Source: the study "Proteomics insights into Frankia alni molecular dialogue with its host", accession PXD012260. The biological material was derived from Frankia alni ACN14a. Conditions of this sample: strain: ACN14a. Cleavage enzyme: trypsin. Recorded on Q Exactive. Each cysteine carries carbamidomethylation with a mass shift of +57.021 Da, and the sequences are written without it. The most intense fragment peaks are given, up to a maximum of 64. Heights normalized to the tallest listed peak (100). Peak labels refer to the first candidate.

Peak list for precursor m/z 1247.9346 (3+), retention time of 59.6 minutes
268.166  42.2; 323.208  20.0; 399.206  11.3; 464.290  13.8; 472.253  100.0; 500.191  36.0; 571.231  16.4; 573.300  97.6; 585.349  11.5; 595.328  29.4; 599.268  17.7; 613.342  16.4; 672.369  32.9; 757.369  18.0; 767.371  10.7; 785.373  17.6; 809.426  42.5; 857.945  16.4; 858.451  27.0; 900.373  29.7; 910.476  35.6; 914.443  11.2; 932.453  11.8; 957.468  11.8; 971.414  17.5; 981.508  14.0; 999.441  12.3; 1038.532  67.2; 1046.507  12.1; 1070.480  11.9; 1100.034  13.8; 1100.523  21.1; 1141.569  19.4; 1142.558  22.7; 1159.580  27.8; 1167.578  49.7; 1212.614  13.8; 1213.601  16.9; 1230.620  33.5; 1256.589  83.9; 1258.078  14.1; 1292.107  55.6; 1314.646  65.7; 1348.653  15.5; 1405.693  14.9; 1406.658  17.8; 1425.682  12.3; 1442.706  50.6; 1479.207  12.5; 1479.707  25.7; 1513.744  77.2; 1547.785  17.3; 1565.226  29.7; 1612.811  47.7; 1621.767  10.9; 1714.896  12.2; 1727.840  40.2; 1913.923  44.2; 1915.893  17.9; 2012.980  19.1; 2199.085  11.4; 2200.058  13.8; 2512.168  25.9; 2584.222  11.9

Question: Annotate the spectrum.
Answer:
472.253 → y4
573.300 → y5
672.369 → y6
809.426 → y7
910.476 → y8
981.508 → y9
1038.532 → y10
1167.578 → y11
1314.646 → y12
1442.706 → y13
1513.744 → y14
757.369 → y14++
1612.811 → y15
1727.840 → y16
1913.923 → y17
957.468 → y17++
2012.980 → y18
2199.085 → y20
1100.034 → y20++
2512.168 → y23
1256.589 → y23++
1292.107 → y24++
1348.653 → y25++
1405.693 → y26++
1479.207 → y27++
1565.226 → y29++
1621.767 → y30++
268.166 → b3
399.206 → b4
613.342 → b6
932.453 → b9
1046.507 → b10
1159.580 → b11
1230.620 → b12
1425.682 → y13-NH3
595.328 → b6-H2O
767.371 → b8-H2O
914.443 → b9-H2O
1141.569 → b11-H2O
1142.558 → b11-NH3
1212.614 → b12-H2O
1213.601 → b12-NH3
599.268 → int. PTDADV
1479.707 → y27++ iso1

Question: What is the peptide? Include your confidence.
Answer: GPLMTLGDFNIAPTDADVWDVAQFEGATHVTPAER [99%]

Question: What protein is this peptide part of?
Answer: Exodeoxyribonuclease III (FRAAL1883, Q0RPJ8), residues 143 to 177.

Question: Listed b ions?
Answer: b3, b4, b6, b9, b10, b11 and b12.

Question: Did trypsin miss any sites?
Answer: It has none.